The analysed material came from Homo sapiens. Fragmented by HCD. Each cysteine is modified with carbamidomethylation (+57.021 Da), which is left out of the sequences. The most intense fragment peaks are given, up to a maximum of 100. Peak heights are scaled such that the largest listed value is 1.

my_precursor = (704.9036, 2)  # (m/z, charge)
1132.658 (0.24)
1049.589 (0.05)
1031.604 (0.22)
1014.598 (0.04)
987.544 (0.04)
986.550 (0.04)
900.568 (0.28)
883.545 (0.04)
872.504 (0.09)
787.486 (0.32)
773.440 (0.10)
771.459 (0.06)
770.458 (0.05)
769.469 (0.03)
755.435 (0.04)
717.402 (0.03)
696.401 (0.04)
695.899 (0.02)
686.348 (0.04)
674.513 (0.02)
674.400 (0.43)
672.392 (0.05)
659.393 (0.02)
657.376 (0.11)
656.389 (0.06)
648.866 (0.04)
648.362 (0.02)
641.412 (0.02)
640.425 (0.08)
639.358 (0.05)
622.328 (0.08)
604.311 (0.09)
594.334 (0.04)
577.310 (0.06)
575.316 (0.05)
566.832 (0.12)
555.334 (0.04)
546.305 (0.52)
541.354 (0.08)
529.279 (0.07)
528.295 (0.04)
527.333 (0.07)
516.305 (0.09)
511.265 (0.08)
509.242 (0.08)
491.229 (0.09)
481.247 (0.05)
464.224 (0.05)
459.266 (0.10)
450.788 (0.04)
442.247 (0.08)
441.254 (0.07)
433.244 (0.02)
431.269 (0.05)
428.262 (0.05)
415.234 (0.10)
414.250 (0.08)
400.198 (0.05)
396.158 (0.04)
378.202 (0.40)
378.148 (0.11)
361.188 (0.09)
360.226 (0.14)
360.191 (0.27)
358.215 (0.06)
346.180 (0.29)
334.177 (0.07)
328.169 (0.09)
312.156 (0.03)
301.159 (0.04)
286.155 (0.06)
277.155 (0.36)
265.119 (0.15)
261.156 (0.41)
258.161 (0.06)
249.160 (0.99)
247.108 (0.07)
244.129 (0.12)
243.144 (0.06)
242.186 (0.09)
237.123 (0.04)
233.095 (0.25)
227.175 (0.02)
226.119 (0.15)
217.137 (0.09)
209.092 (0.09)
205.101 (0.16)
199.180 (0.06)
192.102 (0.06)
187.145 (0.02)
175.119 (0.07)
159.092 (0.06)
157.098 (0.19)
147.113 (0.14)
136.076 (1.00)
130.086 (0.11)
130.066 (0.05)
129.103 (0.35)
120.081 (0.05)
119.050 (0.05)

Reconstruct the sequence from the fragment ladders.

Precursor m/z = 704.9036, charge = 2+, neutral mass = 1407.793 Da.

Start at 19.018 (water plus a proton) and follow the y series from the C-terminus:
y1 147.113: +128.095 = K
y2 261.156: +114.043 = N
y3 360.226: +99.070 = V
y4 546.305: +186.079 = W
y5 674.400: +128.095 = K
y6 787.486: +113.086 = L/I
y7 900.568: +113.082 = L/I
y8 1031.604: +131.036 = M
y9 1132.658: +101.054 = T
Step from the last y ion to MH+: 276.14 = a gap (could be L/I + Y, in either order)

We read the b series from the N-terminus, starting from a proton (1.007):
b2 277.155: +276.148 = a gap (could be L/I + Y, in either order)
b3 378.202: +101.047 = T
b4 509.242: +131.040 = M
b5 622.328: +113.086 = L/I
b? 1049.589: +427.261 = a gap of unknown composition
From the last b ion to the whole peptide (MH+, less water): 341.20 = a gap of unknown composition

These singly charged ions give only part of the sequence: <276.148>TMLLKWVNK. Leu and Ile weigh the same, so both are written L.

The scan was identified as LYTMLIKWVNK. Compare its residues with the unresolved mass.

276.148: LY, 276.147 by calculation
Calculated mass 1407.795 Da; observed 1407.793 Da.

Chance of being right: 99%
Explained peaks: 129.103 -> y1-H2O, 130.086 -> y1-NH3, 136.076 -> immonium Y, 147.113 -> y1, 159.092 -> immonium W, 199.180 -> int LI-CO, 205.101 -> int TM-CO, 227.175 -> int LI, 233.095 -> int TM, 237.123 -> int YT-CO, 242.186 -> int IK, 243.144 -> y2-H2O, 244.129 -> y2-NH3, 247.108 -> int YT-H2O, 249.160 -> a2, 258.161 -> int WV-CO, 261.156 -> y2, 265.119 -> int YT, 277.155 -> b2, 286.155 -> int WV, 328.169 -> int TML-H2O, 346.180 -> int TML, 358.215 -> int MLI, 360.191 -> b3-H2O, 360.226 -> y3, 378.148 -> int YTM-H2O, 378.202 -> b3, 396.158 -> int YTM, 400.198 -> int WVN, 414.250 -> int KWV, 450.788 -> y7++, 459.266 -> int TMLI, 481.247 -> a4, 491.229 -> b4-H2O, 509.242 -> b4, 516.305 -> y8++, 527.333 -> int IKWV, 528.295 -> y4-H2O, 529.279 -> y4-NH3, 541.354 -> int LIKW, 546.305 -> y4, 566.832 -> y9++, 594.334 -> a5, 622.328 -> b5, 639.358 -> y10-H2O++, 648.362 -> y10++, 657.376 -> y5-NH3, 674.400 -> y5, 695.899 -> precursor-H2O++, 717.402 -> b6-H2O, 770.458 -> y6-NH3, 787.486 -> y6, 883.545 -> y7-NH3, 900.568 -> y7, 1031.604 -> y8, 1049.589 -> b8, 1132.658 -> y9